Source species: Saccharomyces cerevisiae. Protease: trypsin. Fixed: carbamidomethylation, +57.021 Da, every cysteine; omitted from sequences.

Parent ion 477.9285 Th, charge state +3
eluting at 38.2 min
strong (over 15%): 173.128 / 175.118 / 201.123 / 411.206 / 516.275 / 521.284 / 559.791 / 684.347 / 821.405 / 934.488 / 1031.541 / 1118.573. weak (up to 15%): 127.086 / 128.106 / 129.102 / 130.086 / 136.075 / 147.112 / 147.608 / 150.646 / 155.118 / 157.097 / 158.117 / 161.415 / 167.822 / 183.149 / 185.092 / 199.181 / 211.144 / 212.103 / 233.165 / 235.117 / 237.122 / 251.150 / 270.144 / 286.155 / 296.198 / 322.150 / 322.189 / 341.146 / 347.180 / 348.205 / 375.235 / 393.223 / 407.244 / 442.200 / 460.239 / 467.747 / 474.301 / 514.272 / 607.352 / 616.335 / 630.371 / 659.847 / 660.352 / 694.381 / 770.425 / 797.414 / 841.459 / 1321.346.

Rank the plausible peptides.
LSISPLHYQAFR
Est. probability: 99%

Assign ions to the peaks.
y1 at 175.12 | y2 at 322.19 | y3 at 393.22 | y4 at 521.28 | y5 at 684.35 | y6 at 821.41 | y6²⁺ at 411.21 | y7 at 934.49 | y7²⁺ at 467.75 | y8 at 1031.54 | y8²⁺ at 516.28 | y9 at 1118.57 | y9²⁺ at 559.79 | y10²⁺ at 616.34 | y11²⁺ at 659.85 | b2 at 201.12 | b3-H2O at 296.20 | a2 at 173.13 | int. SP-CO at 157.10 | int. PL-CO at 183.15 | int. SP at 185.09 | int. PL at 211.14 | int. LH at 251.15 | int. PLH at 348.21 | imm Y at 136.08 | y11²⁺ 13C at 660.35